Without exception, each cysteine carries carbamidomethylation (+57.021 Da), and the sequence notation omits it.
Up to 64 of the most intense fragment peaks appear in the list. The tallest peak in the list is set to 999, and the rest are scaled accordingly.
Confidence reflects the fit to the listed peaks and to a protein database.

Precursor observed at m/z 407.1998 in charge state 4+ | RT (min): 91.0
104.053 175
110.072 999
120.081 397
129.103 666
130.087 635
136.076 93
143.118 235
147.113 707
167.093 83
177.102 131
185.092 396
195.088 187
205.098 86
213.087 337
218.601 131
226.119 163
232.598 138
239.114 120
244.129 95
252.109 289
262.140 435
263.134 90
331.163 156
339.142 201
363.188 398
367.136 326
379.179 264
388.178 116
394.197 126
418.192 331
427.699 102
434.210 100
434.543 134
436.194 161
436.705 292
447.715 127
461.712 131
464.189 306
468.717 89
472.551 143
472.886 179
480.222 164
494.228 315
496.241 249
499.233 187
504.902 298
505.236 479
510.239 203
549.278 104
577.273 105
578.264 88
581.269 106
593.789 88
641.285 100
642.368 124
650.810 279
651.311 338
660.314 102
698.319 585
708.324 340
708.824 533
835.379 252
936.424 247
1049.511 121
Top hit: LPDGGHLTHGFMTDK (near certain)
PTMs: none
Formula: C71H108N20O22S
Precursor error: +2.0 ppm
Bonds covered: 12 of 14
From protein: Serine hydroxymethyltransferase, cytosolic (SHMT1, P34896)
Protein's organism: Homo sapiens
Stretches of unproven order: G10-F11
Identified fragments: [(104.053, "immonium M"), (110.072, "immonium H"), (120.081, "immonium F"), (129.103, "y1-H2O"), (130.087, "y1-NH3"), (147.113, "y1"), (167.093, "int. GH-CO"), (177.102, "int. GF-CO"), (185.092, "int. PD-CO"), (195.088, "int. GH"), (205.098, "int. GF"), (213.087, "int. PD"), (239.114, "int. TH"), (244.129, "y2-H2O"), (252.109, "int. GGH"), (262.140, "y2"), (363.188, "y3"), (367.136, "int. DGGH"), (418.192, "y7^2"), (434.210, "y12^3"), (434.543, "y12^3 13C"), (464.189, "int. PDGGH"), (468.717, "y8^2"), (472.551, "y13^3"), (472.886, "y13^3 13C"), (494.228, "y4"), (504.902, "y14^3"), (505.236, "y14^3 13C"), (549.278, "a6"), (577.273, "b6"), (593.789, "y10^2"), (650.810, "y12^2"), (651.311, "y12^2 13C"), (698.319, "y6"), (708.324, "y13^2"), (708.824, "y13^2 13C"), (835.379, "y7"), (936.424, "y8"), (1049.511, "y9")]

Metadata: Biological source: Homo sapiens. Sample conditions: method: Q Exactive, LC-MS/MS. Note that fragmentation was by HCD.